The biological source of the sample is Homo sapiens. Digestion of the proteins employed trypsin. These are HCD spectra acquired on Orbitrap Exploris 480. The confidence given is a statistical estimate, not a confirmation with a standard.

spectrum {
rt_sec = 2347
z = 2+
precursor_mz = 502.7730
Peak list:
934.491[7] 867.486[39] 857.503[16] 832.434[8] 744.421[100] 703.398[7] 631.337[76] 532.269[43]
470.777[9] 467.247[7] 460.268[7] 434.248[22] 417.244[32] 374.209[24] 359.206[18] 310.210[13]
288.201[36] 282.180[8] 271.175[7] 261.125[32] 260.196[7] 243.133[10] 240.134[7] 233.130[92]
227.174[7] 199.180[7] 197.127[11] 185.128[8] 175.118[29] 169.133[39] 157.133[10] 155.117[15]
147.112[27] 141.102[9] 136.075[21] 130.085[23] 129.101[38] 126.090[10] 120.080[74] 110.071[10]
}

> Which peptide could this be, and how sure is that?
M[Oxidation]LLVDELR
Match confidence: 99%

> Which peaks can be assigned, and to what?
744.421	y6
233.130	a2
631.337	y5
532.269	y4
288.201	y2
417.244	y3
261.125	b2
175.118	y1
374.209	b3
857.503	y7
310.210	b3-CH4SO
197.127	b2-CH4SO
243.133	internal EL
470.777	precursor-CH4SO 2+
271.175	y2-NH3
227.174	internal LL
199.180	internal LL-CO

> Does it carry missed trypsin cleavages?
Missed cleavages: none.

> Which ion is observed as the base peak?
The identity of the m/z 744.421 peak is y6: the last 6 residues (LVDELR), charge 1+.

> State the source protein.
ADP-ribosylation factor 4 (ARF4, P18085), residues 110 to 117.